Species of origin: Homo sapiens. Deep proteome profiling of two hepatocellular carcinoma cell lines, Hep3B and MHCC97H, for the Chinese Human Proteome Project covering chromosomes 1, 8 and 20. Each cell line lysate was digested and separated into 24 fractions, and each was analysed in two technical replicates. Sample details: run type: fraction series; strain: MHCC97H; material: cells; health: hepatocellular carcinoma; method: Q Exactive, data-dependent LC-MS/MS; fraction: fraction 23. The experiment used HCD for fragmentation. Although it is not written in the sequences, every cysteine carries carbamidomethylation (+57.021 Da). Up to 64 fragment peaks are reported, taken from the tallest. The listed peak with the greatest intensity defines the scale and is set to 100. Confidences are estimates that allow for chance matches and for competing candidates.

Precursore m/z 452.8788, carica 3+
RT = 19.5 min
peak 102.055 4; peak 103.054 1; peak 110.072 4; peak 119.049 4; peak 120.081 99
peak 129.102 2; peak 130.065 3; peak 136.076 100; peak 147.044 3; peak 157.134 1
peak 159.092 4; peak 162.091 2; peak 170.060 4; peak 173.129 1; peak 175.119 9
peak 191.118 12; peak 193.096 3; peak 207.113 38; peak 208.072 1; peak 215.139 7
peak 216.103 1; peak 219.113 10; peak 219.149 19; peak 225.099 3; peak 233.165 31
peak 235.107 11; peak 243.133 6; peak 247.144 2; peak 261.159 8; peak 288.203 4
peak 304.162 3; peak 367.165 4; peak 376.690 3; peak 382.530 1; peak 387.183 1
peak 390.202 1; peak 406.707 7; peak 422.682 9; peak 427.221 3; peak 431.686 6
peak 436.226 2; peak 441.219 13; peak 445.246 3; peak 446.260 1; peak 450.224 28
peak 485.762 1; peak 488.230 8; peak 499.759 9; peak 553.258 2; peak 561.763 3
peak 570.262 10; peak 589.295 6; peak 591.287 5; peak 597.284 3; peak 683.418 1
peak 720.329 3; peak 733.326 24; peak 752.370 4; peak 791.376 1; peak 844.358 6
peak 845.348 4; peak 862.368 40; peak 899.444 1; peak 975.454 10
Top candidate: YAFIEYEHER
How sure: 99%
Modified residues: none
Precursor mass error: -0.0 ppm
Intensity explained: 77%
Protein: U1 small nuclear ribonucleoprotein 70 kDa (SNRNP70, P08621)
Measured neutral mass: 1355.615 Da
Order not shown by the fragments: none
Marked peaks:
* 175.12 = y1
* 304.16 = y2
* 441.22 = y3
* 570.26 = y4
* 733.33 = y5
* 367.17 = y5²⁺
* 862.37 = y6
* 431.69 = y6²⁺
* 975.45 = y7
* 488.23 = y7²⁺
* 561.76 = y8²⁺
* 597.28 = y9²⁺
* 235.11 = b2
* 844.36 = y6-H2O
* 845.35 = y6-NH3
* 422.68 = y6-H2O²⁺
* 207.11 = a2
* 191.12 = int AF-CO
* 215.14 = int IE-CO
* 219.11 = int AF
* 233.17 = int FI-CO
* 243.13 = int IE
* 261.16 = int FI
* 390.20 = int FIE
* 102.06 = imm(E)
* 110.07 = imm(H)
* 120.08 = imm(F)
* 136.08 = imm(Y)